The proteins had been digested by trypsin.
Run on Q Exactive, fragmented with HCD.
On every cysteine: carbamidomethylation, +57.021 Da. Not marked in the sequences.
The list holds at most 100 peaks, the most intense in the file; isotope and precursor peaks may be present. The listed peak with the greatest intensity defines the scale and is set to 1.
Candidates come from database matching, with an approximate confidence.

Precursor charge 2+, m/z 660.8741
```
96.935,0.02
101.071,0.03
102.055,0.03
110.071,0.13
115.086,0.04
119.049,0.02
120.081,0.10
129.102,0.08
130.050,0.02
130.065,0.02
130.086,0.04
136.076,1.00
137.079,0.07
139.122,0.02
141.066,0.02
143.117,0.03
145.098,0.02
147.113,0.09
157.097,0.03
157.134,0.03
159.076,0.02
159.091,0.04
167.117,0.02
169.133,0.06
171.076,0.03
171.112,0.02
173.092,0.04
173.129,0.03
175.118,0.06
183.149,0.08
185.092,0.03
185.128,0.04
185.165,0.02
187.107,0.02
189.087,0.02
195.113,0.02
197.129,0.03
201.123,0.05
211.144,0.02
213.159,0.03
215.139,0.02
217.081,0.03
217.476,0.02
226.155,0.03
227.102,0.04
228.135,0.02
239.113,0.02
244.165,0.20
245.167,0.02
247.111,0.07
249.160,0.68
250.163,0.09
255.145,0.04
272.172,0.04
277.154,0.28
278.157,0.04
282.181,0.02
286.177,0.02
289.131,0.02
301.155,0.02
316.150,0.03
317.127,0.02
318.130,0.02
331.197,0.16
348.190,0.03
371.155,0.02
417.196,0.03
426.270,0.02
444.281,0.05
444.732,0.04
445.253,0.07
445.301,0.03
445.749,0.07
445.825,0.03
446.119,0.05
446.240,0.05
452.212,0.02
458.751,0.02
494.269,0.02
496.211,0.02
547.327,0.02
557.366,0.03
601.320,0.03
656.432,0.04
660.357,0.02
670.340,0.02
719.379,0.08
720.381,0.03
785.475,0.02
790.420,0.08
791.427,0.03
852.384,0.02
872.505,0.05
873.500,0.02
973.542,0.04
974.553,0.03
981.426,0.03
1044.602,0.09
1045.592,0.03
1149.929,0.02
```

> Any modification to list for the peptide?
Reportable modification: yes; deamidation on Q6.

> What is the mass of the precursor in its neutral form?
By the relation M = (m/z − 1.00728) × 2, M is 1319.734 Da.

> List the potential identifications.
YLATSQ(deam)VLLSPK
Probability correct: 0.99

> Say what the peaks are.
y1-H2O+	129.10
y1-NH3+	130.09
Imm-Y	136.08
Imm-Y 13C	137.08
int. AT-CO	145.10
y1+	147.11
int. SP-CO	157.10
int. LA-CO	157.13
int. TS-H2O	171.08
int. AT	173.09
int. LS-CO	173.13
int. SP	185.09
int. LA	185.13
int. VL-CO	185.17
int. TS	189.09
int. LS	201.12
int. VL	213.16
int. SQ(deam)	217.08
y2-H2O+	226.16
y2+	244.17
y2+ 13C	245.17
a2+	249.16
a2+ 13C	250.16
b2+	277.15
b2+ 13C	278.16
int. LAT	286.18
int. SQ(deam)V	316.15
int. TSQ(deam)	318.13
y3+	331.20
b3+	348.19
int. TSQ(deam)V	417.20
y4-H2O+	426.27
y4+	444.28
y5+	557.37
y6+	656.43
y7+	785.48
y8+	872.51
y10+	1044.60

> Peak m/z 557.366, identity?
The m/z 557.366 peak is y5+, meaning the last 5 residues (LLSPK), charge 1+.

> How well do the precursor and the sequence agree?
Referenced to the computed m/z of 660.8741, the error is 0.0 ppm.

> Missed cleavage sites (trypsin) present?
No, none.